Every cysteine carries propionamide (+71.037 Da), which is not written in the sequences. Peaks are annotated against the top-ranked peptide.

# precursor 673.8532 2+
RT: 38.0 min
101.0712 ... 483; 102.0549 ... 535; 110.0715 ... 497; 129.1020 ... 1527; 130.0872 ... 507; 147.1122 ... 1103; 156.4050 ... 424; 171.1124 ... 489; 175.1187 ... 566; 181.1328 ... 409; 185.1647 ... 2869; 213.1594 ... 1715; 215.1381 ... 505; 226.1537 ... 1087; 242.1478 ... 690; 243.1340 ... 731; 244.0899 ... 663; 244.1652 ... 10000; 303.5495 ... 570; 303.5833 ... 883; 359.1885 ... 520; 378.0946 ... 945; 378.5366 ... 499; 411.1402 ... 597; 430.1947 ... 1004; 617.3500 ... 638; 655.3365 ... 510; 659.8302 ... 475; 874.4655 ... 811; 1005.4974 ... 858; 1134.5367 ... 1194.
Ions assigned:
101.0712  imm Q
102.0549  imm E
129.1020  y1-H2O+
130.0872  y1-NH3+
147.1122  y1+
185.1647  a2+
213.1594  b2+
617.3500  y5+
874.4655  y7+
1005.4974  y8+
1134.5367  y9+
Top hit: VLEMEQTQQLK
Confidence in the match: firm, 99%
Lower-ranked matches: n/a
PTMs: none | Molecular formula: C57H99N15O20S | Precursor mass error: +0.5 ppm | Bond coverage: 5 of 10 | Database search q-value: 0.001 | Source protein: Dysbindin (DTNBP1, Q2HJA5) | Taxon: Bos taurus | Neutral mass: 1345.692 Da | Stretches of unproven order: V1-L2, E5-Q6, T7-L10

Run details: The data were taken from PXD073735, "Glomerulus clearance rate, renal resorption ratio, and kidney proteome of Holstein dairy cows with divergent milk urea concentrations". Biological source: Bos taurus. Conditions of this sample: strain: German Holstein; material: kidney cortex and medulla; medium: total mixed ration, 15% crude protein. Digestion protease: trypsin. The mass spectrometer was Q Exactive HF.